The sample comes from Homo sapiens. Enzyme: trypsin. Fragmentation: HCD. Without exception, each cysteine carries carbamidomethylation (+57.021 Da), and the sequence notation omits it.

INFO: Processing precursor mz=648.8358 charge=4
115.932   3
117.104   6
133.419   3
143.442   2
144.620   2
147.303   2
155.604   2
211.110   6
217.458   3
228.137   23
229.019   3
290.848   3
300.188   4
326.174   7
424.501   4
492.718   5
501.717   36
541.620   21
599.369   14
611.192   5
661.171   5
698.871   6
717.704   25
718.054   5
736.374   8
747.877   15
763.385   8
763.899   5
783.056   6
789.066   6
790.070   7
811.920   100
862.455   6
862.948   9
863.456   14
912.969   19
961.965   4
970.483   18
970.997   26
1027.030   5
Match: VQGTGPLDTTPEGRPGEVSDAPQRK
Confidence: 90%
Mods: none | Chemical formula: C108H178N34O40 | Precursor mass error: +7.8 ppm | Matched intensity: 57% | Species: Homo sapiens
Fragment annotation:
115.932   3 "?"
117.104   6 "?"
133.419   3 "?"
143.442   2 "?"
144.620   2 "?"
147.303   2 "?"
155.604   2 "?"
211.110   6 "b2-17"
217.458   3 "?"
228.137   23 "b2"
229.019   3 "?"
290.848   3 "?"
300.188   4 "y5^2+"
326.174   7 "int PLD"
424.501   4 "?"
492.718   5 "?"
501.717   36 "?"
541.620   21 "y15^3+"
599.369   14 "y5"
611.192   5 "?"
661.171   5 "?"
698.871   6 "y13^2+"
717.704   25 "?"
718.054   5 "?"
736.374   8 "y21^3+"
747.877   15 "?"
763.385   8 "y14^2+"
763.899   5 "?"
783.056   6 "?"
789.066   6 "y23^3+"
790.070   7 "?"
811.920   100 "y15^2+"
862.455   6 "y16^2+"
862.948   9 "?"
863.456   14 "?"
912.969   19 "y17^2+"
961.965   4 "y18-17^2+"
970.483   18 "b10"
970.997   26 "?"
1027.030   5 "y19^2+"